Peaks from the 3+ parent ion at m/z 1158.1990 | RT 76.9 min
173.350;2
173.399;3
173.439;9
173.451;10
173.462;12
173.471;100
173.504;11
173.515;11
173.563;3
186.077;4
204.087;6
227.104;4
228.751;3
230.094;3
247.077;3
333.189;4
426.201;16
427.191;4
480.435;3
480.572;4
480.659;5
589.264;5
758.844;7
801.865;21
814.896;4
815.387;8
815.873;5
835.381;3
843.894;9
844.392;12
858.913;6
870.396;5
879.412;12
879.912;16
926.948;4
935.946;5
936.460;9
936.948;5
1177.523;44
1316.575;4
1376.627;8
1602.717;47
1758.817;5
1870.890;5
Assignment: ETHPPAPEAEAGEAELGALPEAQPAC(cm)GELSEGTR
Conf.: 90%
Mods: carboxymethylation on C26
Elemental formula: C145H226N40O57S
Precursor error: +0.4 ppm
Bond coverage: 9 of 33
Peak labels: {"y3": 333.189, "internal-PEAQ": 426.201, "y11²⁺": 589.264, "b15²⁺": 758.844, "y15²⁺": 801.865, "b16²⁺": 815.387, "b17²⁺": 843.894, "b17²⁺ 13C": 844.392, "b18-H2O²⁺": 870.396, "b18²⁺": 879.412, "b18²⁺ 13C": 879.912, "b19-H2O²⁺": 926.948, "b19²⁺": 935.946, "y11": 1177.523, "b13": 1316.575, "y13": 1376.627, "y15": 1602.717, "b19": 1870.890}

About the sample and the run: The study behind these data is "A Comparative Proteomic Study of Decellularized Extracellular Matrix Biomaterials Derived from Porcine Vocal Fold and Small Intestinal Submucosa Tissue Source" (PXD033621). Species: Sus scrofa. Sample conditions: material: vocal fold; treatment: decellularized. Digestion: trypsin. The instrument used was Orbitrap Fusion.